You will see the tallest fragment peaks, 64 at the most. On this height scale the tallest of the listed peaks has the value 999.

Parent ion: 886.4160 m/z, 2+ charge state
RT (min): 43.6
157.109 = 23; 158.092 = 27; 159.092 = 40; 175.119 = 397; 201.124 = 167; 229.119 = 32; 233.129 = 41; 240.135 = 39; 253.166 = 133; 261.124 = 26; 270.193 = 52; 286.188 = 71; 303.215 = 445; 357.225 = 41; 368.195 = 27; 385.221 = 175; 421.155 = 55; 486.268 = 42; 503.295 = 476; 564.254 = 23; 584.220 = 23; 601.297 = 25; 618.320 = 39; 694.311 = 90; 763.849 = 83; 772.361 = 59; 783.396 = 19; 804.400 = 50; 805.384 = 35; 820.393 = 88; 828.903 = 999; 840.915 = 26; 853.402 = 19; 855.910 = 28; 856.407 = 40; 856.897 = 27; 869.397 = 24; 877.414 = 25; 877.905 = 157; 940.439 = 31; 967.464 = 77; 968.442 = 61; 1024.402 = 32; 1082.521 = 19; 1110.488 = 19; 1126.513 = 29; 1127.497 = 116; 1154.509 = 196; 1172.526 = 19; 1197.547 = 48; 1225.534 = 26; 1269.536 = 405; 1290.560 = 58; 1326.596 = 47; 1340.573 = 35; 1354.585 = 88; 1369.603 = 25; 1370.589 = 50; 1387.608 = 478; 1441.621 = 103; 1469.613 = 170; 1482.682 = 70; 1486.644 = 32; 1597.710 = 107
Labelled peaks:
828.903  y12++
1387.608  y10+
503.295  y4+
303.215  y2+
1269.536  b9+
175.119  y1+
1154.509  b8+
385.221  b3+
1469.613  b11+
201.124  a2+
877.905  precursor-NH3++
1127.497  y8+
1597.710  b12+
1441.621  a11+
694.311  y10++
820.393  y12-NH3++
763.849  y11-NH3++
967.464  y7+
286.188  y2-NH3+
968.442  b7+
772.361  y11++
1290.560  y9+
421.155  internal PYC[+57.0215]
270.193  internal IR
804.400  y6+
1370.589  y10-NH3+
486.268  y4-NH3+
233.129  internal PY-CO
357.225  a3+
159.092  imm(W)
618.320  y5+
1340.573  b10+
229.119  b2+
940.439  a7+
1126.513  a8+
368.195  b3-NH3+
158.092  y1-NH3+
261.124  internal PY
601.297  y5-NH3+
877.414  precursor-H2O++
1369.603  y10-H2O+
584.220  internal PYC[+57.0215]Y
564.254  y8++
157.109  y1-H2O+
Peptide call: DIRPYC[+57.0215]YWDAEKR, probability 0.99
Modified residues: carbamidomethylation on C6
Elemental formula: C79H114N22O23S
Theoretical neutral mass: 1770.8148 Da
Bonds covered: 12 of 12
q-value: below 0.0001
From protein: Aspartate aminotransferase, cytoplasmic (Got1, P05201)
Residues: 155-167
Taxon: Mus musculus
Order not fixed by the main ion series: none

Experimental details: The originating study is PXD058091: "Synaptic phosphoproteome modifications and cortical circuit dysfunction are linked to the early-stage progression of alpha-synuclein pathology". Biological source: Mus musculus. Experimental condition: strain: C57; material: sensorimotor cortex homogenate; treatment: alpha-synuclein preformed fibrils; time: 3 months post-injection; extract: phosphopeptide enrichment (PolyMAC). Digestion was done with trypsin. Fragment spectra were generated by HCD and measured on Orbitrap Fusion Lumos.